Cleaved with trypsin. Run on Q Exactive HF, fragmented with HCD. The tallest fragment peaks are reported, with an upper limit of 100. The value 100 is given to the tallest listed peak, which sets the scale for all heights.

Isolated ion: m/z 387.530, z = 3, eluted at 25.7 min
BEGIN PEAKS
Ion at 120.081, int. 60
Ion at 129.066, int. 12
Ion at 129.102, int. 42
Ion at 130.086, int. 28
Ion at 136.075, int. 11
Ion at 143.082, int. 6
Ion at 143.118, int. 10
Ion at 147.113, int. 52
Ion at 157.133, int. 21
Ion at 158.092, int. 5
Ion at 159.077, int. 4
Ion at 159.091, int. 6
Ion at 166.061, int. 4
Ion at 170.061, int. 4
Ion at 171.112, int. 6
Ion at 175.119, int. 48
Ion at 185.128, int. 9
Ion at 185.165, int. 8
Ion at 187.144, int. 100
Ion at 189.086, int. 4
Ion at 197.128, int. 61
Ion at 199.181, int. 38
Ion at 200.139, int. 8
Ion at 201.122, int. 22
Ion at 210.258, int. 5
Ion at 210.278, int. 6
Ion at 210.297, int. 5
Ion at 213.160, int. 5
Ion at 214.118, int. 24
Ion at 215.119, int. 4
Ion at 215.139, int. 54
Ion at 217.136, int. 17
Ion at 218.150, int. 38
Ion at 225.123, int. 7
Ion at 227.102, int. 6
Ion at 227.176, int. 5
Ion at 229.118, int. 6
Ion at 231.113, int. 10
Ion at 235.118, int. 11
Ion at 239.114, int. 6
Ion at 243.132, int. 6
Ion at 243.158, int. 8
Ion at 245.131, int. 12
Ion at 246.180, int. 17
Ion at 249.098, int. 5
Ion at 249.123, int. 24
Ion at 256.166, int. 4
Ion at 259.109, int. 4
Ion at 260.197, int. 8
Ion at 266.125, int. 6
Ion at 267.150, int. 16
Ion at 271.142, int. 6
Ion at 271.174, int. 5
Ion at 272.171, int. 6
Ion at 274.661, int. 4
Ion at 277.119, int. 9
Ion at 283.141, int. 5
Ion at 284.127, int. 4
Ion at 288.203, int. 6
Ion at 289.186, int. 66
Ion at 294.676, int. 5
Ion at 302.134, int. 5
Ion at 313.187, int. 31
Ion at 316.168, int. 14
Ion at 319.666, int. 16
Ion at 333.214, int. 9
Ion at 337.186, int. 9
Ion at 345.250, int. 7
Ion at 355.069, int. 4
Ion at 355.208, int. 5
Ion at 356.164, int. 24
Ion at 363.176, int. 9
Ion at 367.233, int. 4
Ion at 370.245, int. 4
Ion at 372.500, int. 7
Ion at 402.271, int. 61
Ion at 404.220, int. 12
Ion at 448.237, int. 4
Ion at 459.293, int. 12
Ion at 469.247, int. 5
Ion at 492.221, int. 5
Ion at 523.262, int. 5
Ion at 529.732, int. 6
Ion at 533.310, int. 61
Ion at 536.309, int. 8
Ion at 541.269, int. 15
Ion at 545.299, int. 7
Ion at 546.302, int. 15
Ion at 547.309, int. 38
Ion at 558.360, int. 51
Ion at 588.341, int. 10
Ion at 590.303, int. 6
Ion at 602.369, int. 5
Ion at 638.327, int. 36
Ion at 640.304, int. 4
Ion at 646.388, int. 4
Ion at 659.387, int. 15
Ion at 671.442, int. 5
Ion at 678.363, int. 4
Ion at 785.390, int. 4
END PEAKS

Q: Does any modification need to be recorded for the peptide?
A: No, nothing to report.

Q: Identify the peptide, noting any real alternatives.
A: {"VEFFPHQEK": 0.99}

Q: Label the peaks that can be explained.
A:
147.113: y1
404.220: y3
541.269: y4
271.142: y4++
638.327: y5
319.666: y5++
785.390: y6
229.118: b2
523.262: b4
129.102: y1-H2O
130.086: y1-NH3
201.122: a2
120.081: imm F

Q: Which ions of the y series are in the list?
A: y1, y3, y4, y5 and y6.